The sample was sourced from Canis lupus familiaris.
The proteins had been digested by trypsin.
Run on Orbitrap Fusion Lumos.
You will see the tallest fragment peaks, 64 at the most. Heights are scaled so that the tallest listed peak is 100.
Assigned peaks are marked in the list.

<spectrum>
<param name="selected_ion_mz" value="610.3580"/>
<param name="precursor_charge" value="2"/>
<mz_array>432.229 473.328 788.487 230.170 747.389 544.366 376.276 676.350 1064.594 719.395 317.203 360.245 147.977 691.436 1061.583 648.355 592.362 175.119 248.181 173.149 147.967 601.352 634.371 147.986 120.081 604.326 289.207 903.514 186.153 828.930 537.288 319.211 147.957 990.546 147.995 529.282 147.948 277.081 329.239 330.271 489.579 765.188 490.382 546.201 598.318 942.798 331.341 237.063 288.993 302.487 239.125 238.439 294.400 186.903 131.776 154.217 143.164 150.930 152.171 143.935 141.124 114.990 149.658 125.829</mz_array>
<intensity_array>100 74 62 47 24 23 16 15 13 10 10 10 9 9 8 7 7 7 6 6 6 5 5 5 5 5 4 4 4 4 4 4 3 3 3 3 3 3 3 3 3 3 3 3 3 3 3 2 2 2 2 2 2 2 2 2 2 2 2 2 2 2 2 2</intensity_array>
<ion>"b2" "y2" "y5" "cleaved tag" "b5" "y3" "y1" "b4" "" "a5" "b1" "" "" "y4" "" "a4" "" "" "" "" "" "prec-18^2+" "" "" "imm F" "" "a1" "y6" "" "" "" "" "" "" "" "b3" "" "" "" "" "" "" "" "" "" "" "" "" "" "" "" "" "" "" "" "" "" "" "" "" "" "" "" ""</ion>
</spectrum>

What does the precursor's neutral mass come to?
First m/z − 1.00728, then × 2: 1218.701 Da.

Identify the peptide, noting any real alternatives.
[TMT6plex]-SDPFAPK[TMT6plex] - 99%